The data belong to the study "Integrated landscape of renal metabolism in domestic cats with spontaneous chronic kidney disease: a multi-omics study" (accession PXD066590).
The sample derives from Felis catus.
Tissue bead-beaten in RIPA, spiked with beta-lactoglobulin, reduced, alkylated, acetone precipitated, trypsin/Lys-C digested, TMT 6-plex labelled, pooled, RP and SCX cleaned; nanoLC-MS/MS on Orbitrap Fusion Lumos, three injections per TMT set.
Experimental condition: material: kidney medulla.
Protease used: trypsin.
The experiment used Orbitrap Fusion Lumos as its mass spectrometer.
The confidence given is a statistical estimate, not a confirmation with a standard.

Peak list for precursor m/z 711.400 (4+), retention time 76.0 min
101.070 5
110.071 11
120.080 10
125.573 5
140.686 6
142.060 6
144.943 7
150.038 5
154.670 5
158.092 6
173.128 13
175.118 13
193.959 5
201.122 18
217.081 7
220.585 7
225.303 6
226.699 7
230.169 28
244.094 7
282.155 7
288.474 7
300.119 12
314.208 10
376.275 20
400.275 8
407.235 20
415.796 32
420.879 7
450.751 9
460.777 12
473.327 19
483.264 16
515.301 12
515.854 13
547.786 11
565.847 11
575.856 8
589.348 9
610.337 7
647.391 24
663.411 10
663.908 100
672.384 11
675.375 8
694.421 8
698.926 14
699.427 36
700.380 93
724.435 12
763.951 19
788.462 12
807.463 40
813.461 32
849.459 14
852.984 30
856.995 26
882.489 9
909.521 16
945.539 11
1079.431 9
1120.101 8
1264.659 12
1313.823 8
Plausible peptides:
1. (tmt)-VADGQISTEVSEAPVANDK(tmt)PK(tmt) [99%]
PTMs: a TMT 6/10/11-plex tag on the N-terminus, a TMT 6/10/11-plex tag on K19 and a TMT 6/10/11-plex tag on K21; Formula: C115[13C]12H211N28[15N]3O41; Cleavages seen: 13 of 20; Observed mass: 2841.571 Da
Fragment assignments:
101.070 5 immonium Q
110.071 11 n/a
120.080 10 n/a
125.573 5 n/a
140.686 6 n/a
142.060 6 n/a
144.943 7 n/a
150.038 5 n/a
154.670 5 n/a
158.092 6 n/a
173.128 13 int. IS-CO
175.118 13 n/a
193.959 5 n/a
201.122 18 int. IS
217.081 7 int. SE
220.585 7 n/a
225.303 6 n/a
226.699 7 n/a
230.169 28 intact tag
244.094 7 int. ADG
282.155 7 n/a
288.474 7 n/a
300.119 12 n/a
314.208 10 n/a
376.275 20 y1
400.275 8 b2
407.235 20 n/a
415.796 32 y3^2+
420.879 7 n/a
450.751 9 n/a
460.777 12 n/a
473.327 19 y2
483.264 16 n/a
515.301 12 b3
515.854 13 n/a
547.786 11 n/a
565.847 11 y6^2+
575.856 8 n/a
589.348 9 n/a
610.337 7 n/a
647.391 24 n/a
663.411 10 n/a
663.908 100 y8^2+
672.384 11 a5
675.375 8 n/a
694.421 8 n/a
698.926 14 n/a
699.427 36 y9^2+
700.380 93 b5
724.435 12 n/a
763.951 19 y10^2+
788.462 12 n/a
807.463 40 y11^2+
813.461 32 b6
849.459 14 n/a
852.984 30 n/a
856.995 26 y12^2+
882.489 9 b7-H2O
909.521 16 n/a
945.539 11 n/a
1079.431 9 n/a
1120.101 8 n/a
1264.659 12 n/a
1313.823 8 n/a